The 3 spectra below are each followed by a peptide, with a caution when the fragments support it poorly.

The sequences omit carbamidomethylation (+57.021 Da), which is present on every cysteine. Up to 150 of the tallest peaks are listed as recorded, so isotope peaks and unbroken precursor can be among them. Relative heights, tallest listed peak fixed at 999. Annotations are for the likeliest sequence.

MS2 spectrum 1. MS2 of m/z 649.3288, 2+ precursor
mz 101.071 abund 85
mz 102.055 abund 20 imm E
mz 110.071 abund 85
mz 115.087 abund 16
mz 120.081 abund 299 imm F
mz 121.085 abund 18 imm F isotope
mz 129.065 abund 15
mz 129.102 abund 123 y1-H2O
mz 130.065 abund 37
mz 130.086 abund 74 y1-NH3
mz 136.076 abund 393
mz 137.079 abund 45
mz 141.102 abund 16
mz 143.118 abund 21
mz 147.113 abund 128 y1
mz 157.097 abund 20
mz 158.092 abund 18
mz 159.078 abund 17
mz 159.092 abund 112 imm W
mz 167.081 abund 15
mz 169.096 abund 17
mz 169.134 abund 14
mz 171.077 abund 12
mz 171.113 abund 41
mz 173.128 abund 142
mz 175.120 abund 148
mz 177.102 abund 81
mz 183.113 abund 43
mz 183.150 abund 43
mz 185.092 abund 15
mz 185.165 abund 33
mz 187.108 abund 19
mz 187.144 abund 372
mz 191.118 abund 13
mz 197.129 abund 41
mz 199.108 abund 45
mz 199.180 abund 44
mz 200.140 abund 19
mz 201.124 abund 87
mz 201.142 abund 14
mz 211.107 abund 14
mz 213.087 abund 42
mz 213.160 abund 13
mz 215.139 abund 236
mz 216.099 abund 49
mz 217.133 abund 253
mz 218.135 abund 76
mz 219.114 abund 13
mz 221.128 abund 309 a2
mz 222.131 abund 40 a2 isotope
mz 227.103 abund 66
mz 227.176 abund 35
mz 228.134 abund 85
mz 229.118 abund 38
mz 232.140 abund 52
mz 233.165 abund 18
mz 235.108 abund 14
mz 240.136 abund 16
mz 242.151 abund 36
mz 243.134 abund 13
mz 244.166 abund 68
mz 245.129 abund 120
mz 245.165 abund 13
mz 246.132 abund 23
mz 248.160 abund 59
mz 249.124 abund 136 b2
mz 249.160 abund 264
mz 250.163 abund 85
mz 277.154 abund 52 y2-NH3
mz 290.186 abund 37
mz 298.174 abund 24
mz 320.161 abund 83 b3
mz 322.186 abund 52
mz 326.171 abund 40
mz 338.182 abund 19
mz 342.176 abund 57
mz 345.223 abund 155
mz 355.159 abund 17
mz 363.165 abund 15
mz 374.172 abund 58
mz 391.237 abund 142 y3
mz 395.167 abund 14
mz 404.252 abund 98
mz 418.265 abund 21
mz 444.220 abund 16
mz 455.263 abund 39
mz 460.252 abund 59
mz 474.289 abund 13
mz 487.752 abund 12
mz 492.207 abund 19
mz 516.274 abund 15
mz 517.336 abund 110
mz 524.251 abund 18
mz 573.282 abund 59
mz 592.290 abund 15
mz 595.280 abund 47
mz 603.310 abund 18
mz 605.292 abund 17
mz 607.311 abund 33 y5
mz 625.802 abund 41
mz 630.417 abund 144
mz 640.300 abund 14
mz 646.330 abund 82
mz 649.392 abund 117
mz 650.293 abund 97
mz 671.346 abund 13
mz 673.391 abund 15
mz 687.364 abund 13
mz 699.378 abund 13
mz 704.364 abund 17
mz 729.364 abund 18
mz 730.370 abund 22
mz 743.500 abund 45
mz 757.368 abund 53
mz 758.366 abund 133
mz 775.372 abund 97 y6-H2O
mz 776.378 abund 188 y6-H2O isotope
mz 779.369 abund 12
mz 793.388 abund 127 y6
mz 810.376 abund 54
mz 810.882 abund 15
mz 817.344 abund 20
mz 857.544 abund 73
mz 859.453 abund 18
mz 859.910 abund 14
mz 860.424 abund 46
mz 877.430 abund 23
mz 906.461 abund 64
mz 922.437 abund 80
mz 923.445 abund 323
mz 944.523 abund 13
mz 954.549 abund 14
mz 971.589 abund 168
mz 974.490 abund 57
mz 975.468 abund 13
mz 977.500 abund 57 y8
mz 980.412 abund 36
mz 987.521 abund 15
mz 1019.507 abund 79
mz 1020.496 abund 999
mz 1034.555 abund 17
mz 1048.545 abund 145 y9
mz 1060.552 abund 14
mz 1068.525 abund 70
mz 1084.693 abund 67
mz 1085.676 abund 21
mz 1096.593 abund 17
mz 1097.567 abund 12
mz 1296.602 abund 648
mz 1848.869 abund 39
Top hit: TFAALWSEPFK isolated at M+1
Probability correct: 0.85
PTMs: none
Molecular formula: C64H89N13O16
Theoretical neutral mass: 1295.6550 Da
Bond coverage: 6 of 10
Species: Sordaria macrospora
Precursor neutral mass: 1296.643 Da (M+1 peak)

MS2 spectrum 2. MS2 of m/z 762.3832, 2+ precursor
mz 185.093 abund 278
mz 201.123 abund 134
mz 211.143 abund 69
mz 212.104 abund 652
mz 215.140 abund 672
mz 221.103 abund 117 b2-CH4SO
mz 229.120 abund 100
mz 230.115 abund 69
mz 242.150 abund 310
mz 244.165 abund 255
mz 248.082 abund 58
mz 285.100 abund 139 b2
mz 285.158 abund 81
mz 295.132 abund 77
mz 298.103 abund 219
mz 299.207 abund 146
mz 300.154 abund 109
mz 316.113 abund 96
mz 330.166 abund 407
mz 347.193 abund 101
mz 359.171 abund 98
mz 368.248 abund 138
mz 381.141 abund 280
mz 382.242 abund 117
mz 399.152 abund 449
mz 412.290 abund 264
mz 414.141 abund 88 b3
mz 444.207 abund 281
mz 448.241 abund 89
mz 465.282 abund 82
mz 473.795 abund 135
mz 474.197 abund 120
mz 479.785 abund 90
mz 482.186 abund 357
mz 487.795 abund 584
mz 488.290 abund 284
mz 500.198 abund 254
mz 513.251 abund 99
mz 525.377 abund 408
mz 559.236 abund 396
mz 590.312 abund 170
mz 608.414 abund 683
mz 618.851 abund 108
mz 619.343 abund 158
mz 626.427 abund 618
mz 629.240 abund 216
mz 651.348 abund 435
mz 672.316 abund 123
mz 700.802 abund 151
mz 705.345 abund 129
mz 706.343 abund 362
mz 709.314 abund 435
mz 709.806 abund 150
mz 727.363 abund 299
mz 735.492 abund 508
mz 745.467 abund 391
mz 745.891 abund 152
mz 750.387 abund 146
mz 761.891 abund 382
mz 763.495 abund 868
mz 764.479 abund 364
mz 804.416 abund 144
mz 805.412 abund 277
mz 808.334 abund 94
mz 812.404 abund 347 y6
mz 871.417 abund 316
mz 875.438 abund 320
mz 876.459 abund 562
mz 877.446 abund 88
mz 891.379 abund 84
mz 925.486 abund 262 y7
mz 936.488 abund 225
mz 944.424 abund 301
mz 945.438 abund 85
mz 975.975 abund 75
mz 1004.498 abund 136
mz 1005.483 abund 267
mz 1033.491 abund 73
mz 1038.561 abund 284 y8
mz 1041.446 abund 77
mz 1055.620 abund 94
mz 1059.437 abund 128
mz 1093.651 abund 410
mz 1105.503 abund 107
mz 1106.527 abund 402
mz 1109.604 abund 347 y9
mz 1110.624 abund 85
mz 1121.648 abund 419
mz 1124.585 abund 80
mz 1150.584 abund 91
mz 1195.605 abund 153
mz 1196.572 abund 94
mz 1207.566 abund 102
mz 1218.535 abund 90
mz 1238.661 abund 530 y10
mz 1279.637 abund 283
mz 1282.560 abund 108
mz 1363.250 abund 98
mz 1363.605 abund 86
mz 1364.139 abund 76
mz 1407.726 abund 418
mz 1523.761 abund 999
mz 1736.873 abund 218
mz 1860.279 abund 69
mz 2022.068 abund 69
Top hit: M(ox)HEALIAQQYFR isolated at M+1
Probability correct: 0.60
Precursor neutral mass: 1522.752 Da (M+1 peak)

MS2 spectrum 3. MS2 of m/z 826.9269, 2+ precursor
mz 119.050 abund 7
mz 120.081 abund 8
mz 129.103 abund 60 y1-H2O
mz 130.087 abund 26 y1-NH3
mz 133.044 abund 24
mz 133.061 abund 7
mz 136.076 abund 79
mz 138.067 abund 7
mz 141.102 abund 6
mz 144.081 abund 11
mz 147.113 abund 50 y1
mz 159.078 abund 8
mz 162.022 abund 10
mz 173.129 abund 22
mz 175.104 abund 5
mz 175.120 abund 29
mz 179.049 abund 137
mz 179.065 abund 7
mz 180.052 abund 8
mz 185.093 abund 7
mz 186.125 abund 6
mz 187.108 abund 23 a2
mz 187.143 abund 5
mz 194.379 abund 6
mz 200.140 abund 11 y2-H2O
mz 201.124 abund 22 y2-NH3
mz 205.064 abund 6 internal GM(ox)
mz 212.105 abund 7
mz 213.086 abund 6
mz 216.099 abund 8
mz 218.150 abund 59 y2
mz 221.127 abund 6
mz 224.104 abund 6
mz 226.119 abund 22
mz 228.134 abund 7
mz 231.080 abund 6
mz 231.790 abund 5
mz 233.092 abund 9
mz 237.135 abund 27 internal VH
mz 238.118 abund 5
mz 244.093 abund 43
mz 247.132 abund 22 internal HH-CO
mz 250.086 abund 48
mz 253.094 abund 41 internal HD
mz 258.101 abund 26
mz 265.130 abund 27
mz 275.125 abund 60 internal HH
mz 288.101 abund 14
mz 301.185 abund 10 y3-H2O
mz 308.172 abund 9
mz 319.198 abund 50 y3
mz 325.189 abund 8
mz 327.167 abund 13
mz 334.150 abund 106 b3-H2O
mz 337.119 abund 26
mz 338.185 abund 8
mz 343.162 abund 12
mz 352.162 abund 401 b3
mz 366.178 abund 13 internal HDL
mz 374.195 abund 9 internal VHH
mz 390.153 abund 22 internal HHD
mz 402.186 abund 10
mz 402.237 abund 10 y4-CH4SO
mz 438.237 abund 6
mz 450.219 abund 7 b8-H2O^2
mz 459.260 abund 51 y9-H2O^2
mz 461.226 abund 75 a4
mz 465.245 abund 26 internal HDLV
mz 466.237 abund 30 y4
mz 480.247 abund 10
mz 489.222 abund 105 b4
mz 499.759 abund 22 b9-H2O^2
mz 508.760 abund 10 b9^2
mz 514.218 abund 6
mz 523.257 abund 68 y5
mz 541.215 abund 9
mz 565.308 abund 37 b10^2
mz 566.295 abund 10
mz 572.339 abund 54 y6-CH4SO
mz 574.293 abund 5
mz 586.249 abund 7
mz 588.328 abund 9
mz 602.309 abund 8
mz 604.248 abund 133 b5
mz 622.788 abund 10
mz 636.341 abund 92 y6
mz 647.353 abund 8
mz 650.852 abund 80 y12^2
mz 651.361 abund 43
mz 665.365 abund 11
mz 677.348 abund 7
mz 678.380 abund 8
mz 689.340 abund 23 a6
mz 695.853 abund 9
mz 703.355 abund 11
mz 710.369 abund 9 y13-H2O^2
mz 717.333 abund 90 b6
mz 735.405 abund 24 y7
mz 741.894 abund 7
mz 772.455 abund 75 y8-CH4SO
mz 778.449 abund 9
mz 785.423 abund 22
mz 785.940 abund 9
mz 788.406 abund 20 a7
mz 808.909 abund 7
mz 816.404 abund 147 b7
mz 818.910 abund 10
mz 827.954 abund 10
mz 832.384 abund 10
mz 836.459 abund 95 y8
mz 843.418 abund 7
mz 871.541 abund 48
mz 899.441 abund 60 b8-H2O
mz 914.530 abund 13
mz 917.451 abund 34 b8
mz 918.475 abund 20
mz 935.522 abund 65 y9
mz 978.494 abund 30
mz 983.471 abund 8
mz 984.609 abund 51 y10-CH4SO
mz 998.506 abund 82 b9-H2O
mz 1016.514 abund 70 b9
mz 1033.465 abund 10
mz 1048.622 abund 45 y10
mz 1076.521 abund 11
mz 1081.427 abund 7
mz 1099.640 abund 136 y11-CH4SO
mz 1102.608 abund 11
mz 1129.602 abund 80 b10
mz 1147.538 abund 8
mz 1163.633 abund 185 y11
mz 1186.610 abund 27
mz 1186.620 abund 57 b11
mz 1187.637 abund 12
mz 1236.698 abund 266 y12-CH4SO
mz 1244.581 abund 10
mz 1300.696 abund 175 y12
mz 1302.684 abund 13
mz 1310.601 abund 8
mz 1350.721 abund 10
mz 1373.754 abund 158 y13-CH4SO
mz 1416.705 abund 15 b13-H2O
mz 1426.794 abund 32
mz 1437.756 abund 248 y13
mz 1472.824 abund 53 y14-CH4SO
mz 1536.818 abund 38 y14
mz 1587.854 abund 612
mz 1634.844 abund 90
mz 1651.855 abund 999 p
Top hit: DVHHDLVTVLGM(ox)TAK isolated at M+1
Probability correct: 0.99
PTMs: oxidation on M12
Molecular formula: C71H118N20O23S
Theoretical neutral mass: 1650.8399 Da
Bond coverage: 14 of 14
Species: Sordaria macrospora
Precursor neutral mass: 1651.839 Da (M+1 peak)

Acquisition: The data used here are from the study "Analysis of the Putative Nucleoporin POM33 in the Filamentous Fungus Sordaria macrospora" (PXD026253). The sample derives from Sordaria macrospora. Mycelium grown 3 d in liquid BMM; anti-TagRFP-T immunoprecipitation on Protein G Dynabeads; SDS-PAGE, lanes cut into 4 pieces, tryptic in-gel digestion, C18 StageTips; nanoLC C18 94 min gradient, Q Exactive HF, top10 HCD DDA; MaxQuant LFQ. Protease used: trypsin. MS/MS acquired on Q Exactive HF. Processing: isotope clusters collapsed and converted to charge 1; other peaks left as measured.